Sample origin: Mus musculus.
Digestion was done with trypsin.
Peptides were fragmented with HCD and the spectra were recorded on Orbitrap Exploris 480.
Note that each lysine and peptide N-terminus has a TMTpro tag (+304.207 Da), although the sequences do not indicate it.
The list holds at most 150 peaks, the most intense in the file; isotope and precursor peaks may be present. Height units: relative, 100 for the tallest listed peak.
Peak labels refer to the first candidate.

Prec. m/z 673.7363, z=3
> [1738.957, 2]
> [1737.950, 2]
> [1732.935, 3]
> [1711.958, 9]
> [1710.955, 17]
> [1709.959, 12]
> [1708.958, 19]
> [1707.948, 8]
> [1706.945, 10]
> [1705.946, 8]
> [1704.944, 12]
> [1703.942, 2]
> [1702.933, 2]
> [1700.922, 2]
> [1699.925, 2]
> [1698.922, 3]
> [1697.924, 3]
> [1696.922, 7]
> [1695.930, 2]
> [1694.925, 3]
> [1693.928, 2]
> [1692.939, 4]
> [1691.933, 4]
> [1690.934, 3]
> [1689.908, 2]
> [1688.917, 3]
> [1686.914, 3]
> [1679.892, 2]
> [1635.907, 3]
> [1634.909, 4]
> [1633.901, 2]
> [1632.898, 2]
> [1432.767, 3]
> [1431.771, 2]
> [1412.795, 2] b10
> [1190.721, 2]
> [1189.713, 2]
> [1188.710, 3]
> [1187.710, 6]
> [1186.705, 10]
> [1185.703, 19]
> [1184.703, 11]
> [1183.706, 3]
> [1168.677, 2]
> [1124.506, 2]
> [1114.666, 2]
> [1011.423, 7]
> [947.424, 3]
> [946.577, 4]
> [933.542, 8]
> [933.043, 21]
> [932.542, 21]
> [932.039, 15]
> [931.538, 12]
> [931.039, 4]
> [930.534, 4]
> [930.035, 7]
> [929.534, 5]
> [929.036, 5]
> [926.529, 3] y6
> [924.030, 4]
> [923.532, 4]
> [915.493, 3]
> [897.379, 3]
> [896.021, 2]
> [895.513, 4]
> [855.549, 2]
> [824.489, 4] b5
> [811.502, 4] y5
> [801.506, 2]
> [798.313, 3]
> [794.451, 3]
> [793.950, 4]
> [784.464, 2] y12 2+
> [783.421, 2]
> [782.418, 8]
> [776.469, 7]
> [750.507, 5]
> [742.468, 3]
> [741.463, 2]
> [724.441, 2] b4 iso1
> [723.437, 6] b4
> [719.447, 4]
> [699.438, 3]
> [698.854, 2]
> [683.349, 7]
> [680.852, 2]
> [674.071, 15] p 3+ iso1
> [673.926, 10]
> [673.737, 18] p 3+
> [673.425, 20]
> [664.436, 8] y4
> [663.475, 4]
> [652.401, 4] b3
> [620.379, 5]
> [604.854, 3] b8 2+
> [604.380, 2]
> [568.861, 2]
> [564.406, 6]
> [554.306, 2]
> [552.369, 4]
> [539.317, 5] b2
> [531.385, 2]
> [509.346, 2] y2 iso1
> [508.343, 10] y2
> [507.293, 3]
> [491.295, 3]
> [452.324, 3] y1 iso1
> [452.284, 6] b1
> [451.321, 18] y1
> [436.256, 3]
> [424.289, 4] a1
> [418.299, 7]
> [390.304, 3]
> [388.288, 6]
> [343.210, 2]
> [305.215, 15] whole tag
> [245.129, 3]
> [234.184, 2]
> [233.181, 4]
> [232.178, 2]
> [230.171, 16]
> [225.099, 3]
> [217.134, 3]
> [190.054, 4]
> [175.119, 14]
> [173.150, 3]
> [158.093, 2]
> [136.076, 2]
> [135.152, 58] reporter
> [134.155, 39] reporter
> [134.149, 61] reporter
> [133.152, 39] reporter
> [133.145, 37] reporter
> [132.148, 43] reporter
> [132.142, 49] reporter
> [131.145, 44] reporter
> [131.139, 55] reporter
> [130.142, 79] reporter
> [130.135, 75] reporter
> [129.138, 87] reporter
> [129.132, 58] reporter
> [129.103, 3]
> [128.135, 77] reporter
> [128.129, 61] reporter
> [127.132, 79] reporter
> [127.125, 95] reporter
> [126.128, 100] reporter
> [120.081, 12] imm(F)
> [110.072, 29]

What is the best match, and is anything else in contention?
1) FSIATLRDFGVGK [99%]

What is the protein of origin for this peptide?
Cytochrome P450 2A5 (Cyp2a5, P20852), residues 130 to 142.

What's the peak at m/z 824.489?
m/z 824.489 = b5; the first 5 residues (FSIAT), charge 1+.